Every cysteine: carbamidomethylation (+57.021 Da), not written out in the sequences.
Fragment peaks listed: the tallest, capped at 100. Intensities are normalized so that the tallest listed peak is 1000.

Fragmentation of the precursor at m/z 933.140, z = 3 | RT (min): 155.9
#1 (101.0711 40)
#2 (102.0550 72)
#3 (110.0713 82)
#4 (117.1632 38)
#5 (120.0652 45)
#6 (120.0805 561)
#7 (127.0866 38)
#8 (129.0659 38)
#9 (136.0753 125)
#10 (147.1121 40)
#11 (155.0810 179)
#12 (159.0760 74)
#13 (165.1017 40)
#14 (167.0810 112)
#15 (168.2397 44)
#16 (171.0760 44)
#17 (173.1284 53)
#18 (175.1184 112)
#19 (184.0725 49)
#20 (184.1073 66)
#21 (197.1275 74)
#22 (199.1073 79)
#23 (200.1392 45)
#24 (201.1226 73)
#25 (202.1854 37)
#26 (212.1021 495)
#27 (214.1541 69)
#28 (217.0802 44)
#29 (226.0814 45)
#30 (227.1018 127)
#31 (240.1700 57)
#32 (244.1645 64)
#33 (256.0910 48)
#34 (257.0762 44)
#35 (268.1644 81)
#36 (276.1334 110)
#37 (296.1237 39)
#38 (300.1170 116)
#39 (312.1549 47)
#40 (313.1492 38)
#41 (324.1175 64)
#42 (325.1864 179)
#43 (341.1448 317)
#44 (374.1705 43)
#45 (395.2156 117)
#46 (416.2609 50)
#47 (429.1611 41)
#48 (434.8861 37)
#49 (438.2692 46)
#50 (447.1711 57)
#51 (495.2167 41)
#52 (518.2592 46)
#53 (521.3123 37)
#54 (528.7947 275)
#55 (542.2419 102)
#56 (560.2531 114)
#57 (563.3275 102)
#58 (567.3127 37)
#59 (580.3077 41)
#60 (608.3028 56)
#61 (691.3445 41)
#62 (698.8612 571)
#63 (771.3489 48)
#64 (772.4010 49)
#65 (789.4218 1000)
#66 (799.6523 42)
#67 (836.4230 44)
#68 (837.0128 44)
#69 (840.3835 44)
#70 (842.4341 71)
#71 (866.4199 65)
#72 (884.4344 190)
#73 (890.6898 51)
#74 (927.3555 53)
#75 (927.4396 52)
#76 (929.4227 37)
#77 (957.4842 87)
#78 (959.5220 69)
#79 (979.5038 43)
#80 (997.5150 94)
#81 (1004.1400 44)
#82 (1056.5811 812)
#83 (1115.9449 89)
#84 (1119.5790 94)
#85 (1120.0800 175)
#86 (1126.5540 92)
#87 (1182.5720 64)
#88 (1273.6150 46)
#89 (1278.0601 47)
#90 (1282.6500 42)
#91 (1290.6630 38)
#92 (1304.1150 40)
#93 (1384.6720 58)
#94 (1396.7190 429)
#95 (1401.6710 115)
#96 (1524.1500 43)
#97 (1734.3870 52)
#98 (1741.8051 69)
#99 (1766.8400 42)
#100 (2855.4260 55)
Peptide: ISETEPNILEFQPNEPGIPEFQIR
Assignment confidence: 99%
Also possible: none in contention
Share of listed intensity explained: 76%; Protein: Immunoglobulin I-set domain containing protein (Bm2092, A0A4E9FFJ6); Residues: 409-432; Neutral mass: 2796.398 Da
Peak labels:
175.1184 → y1
416.2609 → y3
563.3275 → y4
789.4218 → y6
395.2156 → y6++
959.5220 → y8
1056.5811 → y9
528.7947 → y9++
1396.7190 → y12
698.8612 → y12++
836.4230 → y14++
957.4842 → y16++
1119.5790 → y19++
201.1226 → b2
560.2531 → b5
771.3489 → b7
884.4344 → b8
997.5150 → b9
1126.5540 → b10
1273.6150 → b11
1401.6710 → b12
1741.8051 → b15
772.4010 → y6-NH3
1282.6500 → y11-NH3
312.1549 → b3-H2O
542.2419 → b5-H2O
866.4199 → b8-H2O
979.5038 → b9-H2O
1384.6720 → b12-NH3
173.1284 → a2
127.0866 → internal-PG-CO
155.0810 → internal-PG
184.1073 → internal-PN-CO
199.1073 → internal-EP-CO
212.1021 → internal-PN
217.0802 → internal-SE
227.1018 → internal-EP
268.1644 → internal-PGI
276.1334 → internal-FQ
325.1864 → internal-PNI
341.1448 → internal-EPN
374.1705 → internal-PEF
438.2692 → internal-PNIL
447.1711 → internal-SETE
495.2167 → internal-PNEPG
518.2592 → internal-LEFQ
567.3127 → internal-PNILE
608.3028 → internal-PNEPGI
101.0711 → immonium Q
102.0550 → immonium E
120.0805 → immonium F
1120.0800 → y19++ 13C

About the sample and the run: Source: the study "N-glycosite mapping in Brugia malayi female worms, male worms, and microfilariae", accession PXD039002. Taxon: Brugia malayi. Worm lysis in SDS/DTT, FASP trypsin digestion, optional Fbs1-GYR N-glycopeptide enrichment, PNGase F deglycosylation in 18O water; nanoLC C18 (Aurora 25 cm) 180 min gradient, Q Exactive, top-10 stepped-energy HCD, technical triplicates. Conditions of this sample: material: whole worms; time: adult male; treatment: PNGase F deglycosylation in 18O water; extract: total tryptic peptides (no enrichment). Digestion enzyme: trypsin. Measurements were performed with Q Exactive as the instrument.